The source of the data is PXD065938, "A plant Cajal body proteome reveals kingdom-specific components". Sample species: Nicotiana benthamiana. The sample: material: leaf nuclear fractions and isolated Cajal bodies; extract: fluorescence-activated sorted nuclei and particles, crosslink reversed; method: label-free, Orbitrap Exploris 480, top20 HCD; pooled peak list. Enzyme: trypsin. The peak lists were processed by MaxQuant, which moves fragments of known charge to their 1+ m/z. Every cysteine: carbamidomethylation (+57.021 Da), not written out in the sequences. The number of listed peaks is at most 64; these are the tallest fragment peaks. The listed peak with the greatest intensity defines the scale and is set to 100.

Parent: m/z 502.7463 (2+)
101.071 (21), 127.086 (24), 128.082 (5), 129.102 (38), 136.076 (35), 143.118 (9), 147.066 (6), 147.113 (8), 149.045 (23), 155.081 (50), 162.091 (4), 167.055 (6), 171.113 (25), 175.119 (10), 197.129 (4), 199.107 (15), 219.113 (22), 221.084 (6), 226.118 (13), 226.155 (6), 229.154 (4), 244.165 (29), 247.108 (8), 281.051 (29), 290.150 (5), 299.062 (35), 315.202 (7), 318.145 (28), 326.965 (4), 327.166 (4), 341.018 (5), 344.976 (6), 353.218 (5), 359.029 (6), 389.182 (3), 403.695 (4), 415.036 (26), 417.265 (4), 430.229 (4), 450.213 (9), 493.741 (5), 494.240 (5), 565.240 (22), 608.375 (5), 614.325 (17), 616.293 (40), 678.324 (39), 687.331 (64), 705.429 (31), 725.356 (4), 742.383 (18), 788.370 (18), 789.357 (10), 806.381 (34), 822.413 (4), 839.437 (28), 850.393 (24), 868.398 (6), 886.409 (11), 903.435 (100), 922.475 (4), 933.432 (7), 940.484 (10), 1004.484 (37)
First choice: TPQLDM[Oxidation]QR (0.99)
Modified residues: oxidation on M6
Formula: C40H69N13O15S
Cleavages seen: 6 of 7
Observed mass: 1003.478 Da
Order not fixed by the main ion series: M6-Q7
Labelled peaks:
101.07  immonium Q
171.11  a2
175.12  y1
199.11  b2
327.17  b3
403.70  y6++
450.21  y3
493.74  p-H2O++
494.24  p-H2O++ iso1
565.24  y4
614.33  y5-CH4SO
678.32  y5
742.38  y6-CH4SO
788.37  y6-H2O
789.36  y6-NH3
806.38  y6
839.44  y7-CH4SO
886.41  y7-NH3
903.44  y7
1004.48  p